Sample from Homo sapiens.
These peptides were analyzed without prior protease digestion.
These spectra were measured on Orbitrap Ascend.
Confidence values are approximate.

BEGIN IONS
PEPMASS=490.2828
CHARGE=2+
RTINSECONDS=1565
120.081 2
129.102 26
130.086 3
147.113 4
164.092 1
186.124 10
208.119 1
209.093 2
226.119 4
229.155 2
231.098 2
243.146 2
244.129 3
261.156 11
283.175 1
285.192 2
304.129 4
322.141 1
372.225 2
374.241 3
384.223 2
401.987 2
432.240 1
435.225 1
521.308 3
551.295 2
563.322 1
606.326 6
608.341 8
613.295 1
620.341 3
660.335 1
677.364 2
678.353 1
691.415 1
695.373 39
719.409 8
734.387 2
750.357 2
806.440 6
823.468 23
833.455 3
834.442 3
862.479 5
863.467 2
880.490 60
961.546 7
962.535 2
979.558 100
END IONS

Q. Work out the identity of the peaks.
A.
Imm-F: 120.081
a2: 129.102
y1-NH3: 130.086
y1: 147.113
internal GK: 186.124
y2-H2O: 243.146
y2-NH3: 244.129
y2: 261.156
b3: 285.192
internal SSF-H2O: 304.129
internal SSF: 322.141
b4: 372.225
y3: 374.241
y8-NH3++: 432.240
internal SSFI: 435.225
y4: 521.308
b6: 606.326
y5: 608.341
y6-H2O: 677.364
a7: 691.415
y6: 695.373
b7: 719.409
y7-NH3: 806.440
y7: 823.468
b8: 833.455
y8-H2O: 862.479
y8-NH3: 863.467
y8: 880.490
prec: 979.558

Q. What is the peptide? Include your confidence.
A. VGKSSFINK
Reliability: confident

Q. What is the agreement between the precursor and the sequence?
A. The m/z calculates to 490.2822, so the error is +1.2 ppm.

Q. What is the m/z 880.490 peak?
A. It is y8 at m/z 880.490: the last 8 residues (GKSSFINK), charge 1+.

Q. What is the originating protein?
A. GTP-binding protein 4 (GTPBP4, Q9BZE4), residues 179 to 187.

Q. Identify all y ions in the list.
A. y1, y2, y3, y4, y5, y6, y7 and y8.